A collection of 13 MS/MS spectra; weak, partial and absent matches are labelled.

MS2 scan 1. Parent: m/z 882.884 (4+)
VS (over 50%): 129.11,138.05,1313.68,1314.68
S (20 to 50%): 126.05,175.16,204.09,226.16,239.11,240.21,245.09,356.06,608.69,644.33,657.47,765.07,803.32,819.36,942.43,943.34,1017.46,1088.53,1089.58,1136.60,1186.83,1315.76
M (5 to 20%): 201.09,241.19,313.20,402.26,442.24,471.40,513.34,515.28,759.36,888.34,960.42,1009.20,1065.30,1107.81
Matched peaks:
175.16 → y1 +R
402.26 → y3 +LN
515.28 → y4 +I
644.33 → y5 +E
759.36 → y6 +D
888.34 → y7 +E
1017.46 → y8 +E
1088.53 → y9 +A
1313.68 → y11 +PK
657.47 → y11(2+)
129.11 → b2(2+) +QK
960.42 → b9
1186.83 → y21-98(2+)
239.11 → b2-18
442.24 → b4-17
943.34 → b9-17
942.43 → b9-18 or y16-98(2+)
1107.81 → y19-98(2+) or b21-98(2+)
1089.58 → y9 isotope
1314.68 → y11 isotope
Best hit: QKSDAEEDGVTGSQDEEDS(+79.97)KPKAEEDEILNR 35%; or QKSDAEEDGVTGS(+79.97)QDEEDSKPKAEEDEILNR 30%; or QKSDAEEDGVT(+79.97)GSQDEEDSKPKAEEDEILNR 25%

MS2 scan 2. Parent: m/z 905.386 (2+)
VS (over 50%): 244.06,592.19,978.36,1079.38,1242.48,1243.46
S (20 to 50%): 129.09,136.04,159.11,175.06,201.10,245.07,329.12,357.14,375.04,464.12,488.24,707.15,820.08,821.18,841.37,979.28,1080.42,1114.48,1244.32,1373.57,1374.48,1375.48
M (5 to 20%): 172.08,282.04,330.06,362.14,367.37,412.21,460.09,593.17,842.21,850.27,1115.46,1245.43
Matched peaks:
592.19 → y4
707.15 → y5 +D
820.08 → y6 +L
978.36 → y8 +GT
841.37 → y13(2+)
129.09 → b2 +GA
244.06 → b3 +D
357.14 → b4 +I
488.24 → b5 +M
329.12 → a4
460.09 → a5
136.04 → immonium Y
159.11 → immonium W
593.17 → y4 isotope
979.28 → y8 isotope
Best hit: GADIMYT(+79.97)GTLDCWRK 55%; or GADIMY(+79.97)TGTLDCWRK 40%

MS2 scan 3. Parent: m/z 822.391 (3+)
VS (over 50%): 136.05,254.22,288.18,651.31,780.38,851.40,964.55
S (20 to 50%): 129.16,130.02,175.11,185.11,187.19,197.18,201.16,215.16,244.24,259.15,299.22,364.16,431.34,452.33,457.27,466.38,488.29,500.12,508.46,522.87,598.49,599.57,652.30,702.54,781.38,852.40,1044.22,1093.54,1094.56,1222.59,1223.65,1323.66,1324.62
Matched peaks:
175.11 → y1 +R
288.18 → y2 +I
488.29 → y4 +AE
651.31 → y5 +Y
780.38 → y6 +E
851.40 → y7 +A
964.55 → y8 +L
1093.54 → y9 +E
1222.59 → y10 +E
1323.66 → y11 +T
254.22 → b2 +RP
598.49 → b5 +TKD
466.38 → b8-98(2+)
522.87 → b9-98(2+)
702.54 → b12-98(2+)
129.16 → a1
136.05 → immonium Y
652.30 → y5 isotope
781.38 → y6 isotope
852.40 → y7 isotope
1094.56 → y9 isotope
1324.62 → y11 isotope
Best hit: RPTKDS(+79.97)YTLTEELAEYAEIR 45%; or RPTKDSYT(+79.97)LTEELAEYAEIR 40%; or RPT(+79.97)KDSYTLTEELAEYAEIR 10%

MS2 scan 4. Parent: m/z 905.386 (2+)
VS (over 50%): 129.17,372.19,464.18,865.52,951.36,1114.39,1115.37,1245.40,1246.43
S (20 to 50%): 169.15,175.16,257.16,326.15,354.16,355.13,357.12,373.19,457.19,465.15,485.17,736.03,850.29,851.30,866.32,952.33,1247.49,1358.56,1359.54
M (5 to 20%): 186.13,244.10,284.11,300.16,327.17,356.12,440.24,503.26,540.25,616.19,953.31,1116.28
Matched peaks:
175.16 → y1 +R
464.18 → y3 +CW
850.29 → y7
951.36 → y8 +T
186.13 → b2 +KG
257.16 → b3 +A
372.19 → b4 +D
485.17 → b5 +I
616.19 → b6 +M
169.15 → b2-17
354.16 → b4-18
355.13 → b4-17
457.19 → a5
373.19 → b4 isotope
465.15 → y3 isotope
851.30 → y7 isotope
952.33 → y8 isotope
Best hit: KGADIMY(+79.97)TGTLDCWR 80%; or KGADIMYT(+79.97)GTLDCWR 15%

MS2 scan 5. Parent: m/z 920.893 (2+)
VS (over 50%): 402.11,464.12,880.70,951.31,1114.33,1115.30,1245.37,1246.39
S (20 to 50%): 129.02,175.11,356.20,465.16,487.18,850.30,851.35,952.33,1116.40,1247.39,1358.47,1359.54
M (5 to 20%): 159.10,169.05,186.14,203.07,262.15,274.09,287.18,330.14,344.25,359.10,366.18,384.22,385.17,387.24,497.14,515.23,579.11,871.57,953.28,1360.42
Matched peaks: no assignments
Best hit: not identified

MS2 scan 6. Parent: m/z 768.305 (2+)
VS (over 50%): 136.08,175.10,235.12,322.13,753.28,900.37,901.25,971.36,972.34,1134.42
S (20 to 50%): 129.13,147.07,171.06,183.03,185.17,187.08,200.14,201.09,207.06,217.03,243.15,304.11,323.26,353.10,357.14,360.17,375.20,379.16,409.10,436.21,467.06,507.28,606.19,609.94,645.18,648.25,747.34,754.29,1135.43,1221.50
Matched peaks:
175.10 → y1 +R
379.16 → y3 +TC
507.28 → y4 +Q
606.19 → y5 +V
753.28 → y6 +F
900.37 → y7 +F
971.36 → y8 +A
1134.42 → y9 +Y
235.12 → b2 +M(+15.99)S
217.03 → b2-18
304.11 → b3-98
467.06 → b4-98
207.06 → a2
136.08 → immonium Y
754.29 → y6 isotope
901.25 → y7 isotope
972.34 → y8 isotope
1135.43 → y9 isotope
Best hit: M(+15.99)SS(+79.97)YAFFVQTCR 70%; or M(+15.99)S(+79.97)SYAFFVQTCR 25%

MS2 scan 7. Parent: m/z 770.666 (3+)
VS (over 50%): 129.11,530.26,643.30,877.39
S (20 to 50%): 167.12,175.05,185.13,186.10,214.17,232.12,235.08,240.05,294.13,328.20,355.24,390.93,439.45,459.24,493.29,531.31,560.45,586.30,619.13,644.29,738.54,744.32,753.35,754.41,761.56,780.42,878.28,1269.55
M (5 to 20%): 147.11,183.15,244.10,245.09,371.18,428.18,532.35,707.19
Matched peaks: no assignments
Best hit: no reliable match

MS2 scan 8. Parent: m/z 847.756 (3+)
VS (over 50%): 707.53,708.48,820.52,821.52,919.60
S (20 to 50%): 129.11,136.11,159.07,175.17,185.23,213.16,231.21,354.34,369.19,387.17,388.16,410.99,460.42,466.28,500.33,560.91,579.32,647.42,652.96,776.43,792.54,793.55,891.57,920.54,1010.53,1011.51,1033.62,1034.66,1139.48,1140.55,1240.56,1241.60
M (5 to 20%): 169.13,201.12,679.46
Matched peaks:
387.17 → y3 +HCK
500.33 → y4 +L
647.42 → y5 +F
776.43 → y6 +E
1010.53 → y8 +YA
1139.48 → y9 +E
1240.56 → y10 +T
466.28 → b4
579.32 → b5 +L
707.53 → b6 +Q
354.34 → b6(2+)
820.52 → b7 +L
410.99 → b7(2+)
919.60 → b8 +V
460.42 → b8(2+)
1033.62 → b9 +N
560.91 → b10(2+) +S
369.19 → y3-18
652.96 → b12-98(2+)
679.46 → a6
792.54 → a7
891.57 → a8
129.11 → a1 or y1-18
136.11 → immonium Y
821.52 → b7 isotope
920.54 → b8 isotope
1140.55 → y9 isotope
1241.60 → y10 isotope
Best hit: RPLVLQLVNST(+79.97)TEYAEFLHCK 55%; or RPLVLQLVNS(+79.97)TTEYAEFLHCK 30%; or RPLVLQLVNSTT(+79.97)EYAEFLHCK 15%

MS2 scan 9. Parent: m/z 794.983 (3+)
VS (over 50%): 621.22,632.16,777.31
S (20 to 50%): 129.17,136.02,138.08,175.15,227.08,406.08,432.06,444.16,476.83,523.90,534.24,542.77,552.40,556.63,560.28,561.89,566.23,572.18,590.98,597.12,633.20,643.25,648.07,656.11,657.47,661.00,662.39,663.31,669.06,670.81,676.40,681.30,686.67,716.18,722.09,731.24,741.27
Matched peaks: no assignments
Best hit: not identified

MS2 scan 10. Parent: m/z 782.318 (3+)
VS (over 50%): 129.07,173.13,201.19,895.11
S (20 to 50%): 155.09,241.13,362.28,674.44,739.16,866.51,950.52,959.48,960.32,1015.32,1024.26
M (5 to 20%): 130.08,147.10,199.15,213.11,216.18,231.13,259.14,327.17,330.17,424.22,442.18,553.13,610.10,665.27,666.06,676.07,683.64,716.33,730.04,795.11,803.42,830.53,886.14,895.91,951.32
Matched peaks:
147.10 → y1 +K
362.28 → y3 +SK
716.33 → y6 +PQE
959.48 → y8 +RS
610.10 → y11(2+) +GSD
674.44 → y12(2+) +E
739.16 → y13(2+) +E
201.19 → b2 +AE
330.17 → b3 +E
129.07 → y1-18
730.04 → y13-18(2+)
866.51 → y16-98(2+)
895.11 → y17-98(2+)
1024.26 → y19-98(2+)
173.13 → a2
803.42 → y7 or y14(2+)
Best hit: AEEEGGS(+79.97)EEEGSDRSPQESKK 45%; or AEEEGGSEEEGSDRS(+79.97)PQESKK 35%; or AEEEGGSEEEGS(+79.97)DRSPQESKK 15%

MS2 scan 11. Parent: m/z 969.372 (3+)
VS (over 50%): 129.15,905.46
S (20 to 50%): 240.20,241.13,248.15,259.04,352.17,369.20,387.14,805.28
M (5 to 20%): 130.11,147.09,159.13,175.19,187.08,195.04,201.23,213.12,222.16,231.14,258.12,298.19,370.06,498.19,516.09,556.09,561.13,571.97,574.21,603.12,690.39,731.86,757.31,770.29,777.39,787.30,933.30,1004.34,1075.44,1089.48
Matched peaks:
147.09 → y1 +K
248.15 → y2 +T
258.12 → b2 +EK
387.14 → b3 +E
259.04 → b4(2+) +E
1089.48 → b9
129.15 → y1-18
231.14 → y2-17
561.13 → y5-98
690.39 → y6-98
770.29 → y6-18
805.28 → y7-98
933.30 → y8-98
1004.34 → y9-98
1075.44 → y10-98
731.86 → y13-98(2+)
240.20 → b2-18
241.13 → b2-17
369.20 → b3-18
498.19 → b4-18
516.09 → b4 or y8(2+)
574.21 → b10(2+) or y16-98(3+)
Best hit: EKEEGEEEEGAEEEEAAKDES(+79.97)EDTK 95%

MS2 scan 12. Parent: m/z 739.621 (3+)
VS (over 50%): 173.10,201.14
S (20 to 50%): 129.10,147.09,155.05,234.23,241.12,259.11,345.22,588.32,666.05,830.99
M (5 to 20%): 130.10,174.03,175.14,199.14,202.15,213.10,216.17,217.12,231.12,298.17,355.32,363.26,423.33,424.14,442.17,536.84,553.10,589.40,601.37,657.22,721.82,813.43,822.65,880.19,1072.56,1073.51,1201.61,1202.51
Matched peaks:
147.09 → y1 +K
234.23 → y2 +S
363.26 → y3 +E
588.32 → y5 +PQ
880.19 → y16(2+)
201.14 → b2 +AE
553.10 → b11(2+)
129.10 → y1-18
216.17 → y2-18
345.22 → y3-18
657.22 → y6-98
813.43 → y7-98
1072.56 → y10-98
536.84 → y10-98(2+)
1201.61 → y11-98
601.37 → y11-98(2+)
666.05 → y12-98(2+)
830.99 → y16-98(2+)
173.10 → a2
1202.51 → y11-98 isotope
Best hit: AEEEGGSEEEGSDRS(+79.97)PQESK 95%

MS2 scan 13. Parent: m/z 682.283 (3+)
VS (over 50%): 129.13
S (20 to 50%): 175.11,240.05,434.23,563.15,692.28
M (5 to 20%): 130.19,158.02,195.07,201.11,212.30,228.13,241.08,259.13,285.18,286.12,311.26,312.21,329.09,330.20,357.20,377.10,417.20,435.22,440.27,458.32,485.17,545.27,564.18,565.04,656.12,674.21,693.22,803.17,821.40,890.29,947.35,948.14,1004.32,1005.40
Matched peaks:
175.11 → y1 +R
377.10 → y3 +SD
434.23 → y4 +G
563.15 → y5 +E
692.28 → y6 +E
821.40 → y7 +E
228.13 → b2 +VK
357.20 → b3 +E
485.17 → b4 +K
158.02 → y1-17
417.20 → y4-17
545.27 → y5-18
674.21 → y6-18
890.29 → y8-98
947.35 → y9-98
1004.32 → y10-98
435.22 → y4 isotope
564.18 → y5 isotope
693.22 → y6 isotope
1005.40 → y10-98 isotope
Best hit: VKEKAEEEGGS(+79.97)EEEGSDR 98%

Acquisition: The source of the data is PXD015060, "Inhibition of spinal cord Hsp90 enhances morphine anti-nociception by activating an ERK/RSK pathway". Species of origin: Mus musculus. Acquired on Orbitrap Fusion Lumos. Expect fragment mass errors of up to 0.5 m/z.